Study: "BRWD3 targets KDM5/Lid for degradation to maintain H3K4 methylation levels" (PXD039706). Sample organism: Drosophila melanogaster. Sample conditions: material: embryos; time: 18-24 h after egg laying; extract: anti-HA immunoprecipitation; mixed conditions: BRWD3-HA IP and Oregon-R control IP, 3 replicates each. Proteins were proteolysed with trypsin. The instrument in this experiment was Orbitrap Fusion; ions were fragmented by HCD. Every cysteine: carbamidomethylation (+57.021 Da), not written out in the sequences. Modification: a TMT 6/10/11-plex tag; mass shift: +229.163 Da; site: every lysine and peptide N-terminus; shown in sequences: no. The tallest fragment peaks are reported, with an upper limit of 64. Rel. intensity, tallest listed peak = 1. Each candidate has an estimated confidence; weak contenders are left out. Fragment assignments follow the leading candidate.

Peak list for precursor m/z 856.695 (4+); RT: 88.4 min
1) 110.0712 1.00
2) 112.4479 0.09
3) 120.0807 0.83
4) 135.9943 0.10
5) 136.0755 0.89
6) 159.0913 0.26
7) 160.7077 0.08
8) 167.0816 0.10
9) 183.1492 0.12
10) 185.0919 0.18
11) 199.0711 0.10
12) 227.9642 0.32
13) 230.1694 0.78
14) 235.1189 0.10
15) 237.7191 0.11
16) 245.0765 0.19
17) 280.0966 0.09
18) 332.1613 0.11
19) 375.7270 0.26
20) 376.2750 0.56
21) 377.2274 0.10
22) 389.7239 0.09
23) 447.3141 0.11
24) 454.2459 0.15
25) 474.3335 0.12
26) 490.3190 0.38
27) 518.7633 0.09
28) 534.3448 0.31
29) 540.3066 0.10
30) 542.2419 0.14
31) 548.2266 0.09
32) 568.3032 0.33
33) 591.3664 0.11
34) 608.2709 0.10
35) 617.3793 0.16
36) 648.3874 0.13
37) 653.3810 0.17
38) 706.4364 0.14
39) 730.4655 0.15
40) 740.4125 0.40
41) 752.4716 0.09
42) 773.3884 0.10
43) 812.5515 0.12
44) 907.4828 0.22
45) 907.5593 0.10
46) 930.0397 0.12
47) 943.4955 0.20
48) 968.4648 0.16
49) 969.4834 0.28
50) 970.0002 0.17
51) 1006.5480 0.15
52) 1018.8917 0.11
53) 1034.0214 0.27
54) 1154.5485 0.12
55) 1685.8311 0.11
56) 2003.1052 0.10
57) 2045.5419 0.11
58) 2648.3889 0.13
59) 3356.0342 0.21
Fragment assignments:
m/z 110.0712: H immonium
m/z 136.0755: Y immonium
m/z 120.0807: F immonium
m/z 230.1694: tag ion
m/z 376.2750: y1
m/z 740.4125: y4
m/z 490.3190: y2
m/z 568.3032: b3
m/z 1034.0214: b17++
m/z 907.4828: b6
m/z 245.0765: internal-DE
m/z 185.0919: internal-PS
m/z 653.3810: y3
m/z 1006.5480: b7
m/z 454.2459: b6++
m/z 542.2419: internal-PSEID
m/z 167.0816: internal-PS-H2O
m/z 235.1189: internal-HP
m/z 540.3066: a3
m/z 389.7239: b5++
Likeliest peptide: NSHPIEVPVGHPSEIDEIFDEISYNK
Certainty: probable
PTMs: only the fixed ones
Calculated mass: 3422.7400 Da
Measured neutral mass: 3422.751 Da
Residues the ladder does not order: N1-H3, P4-I5, P8-E17, I18-I22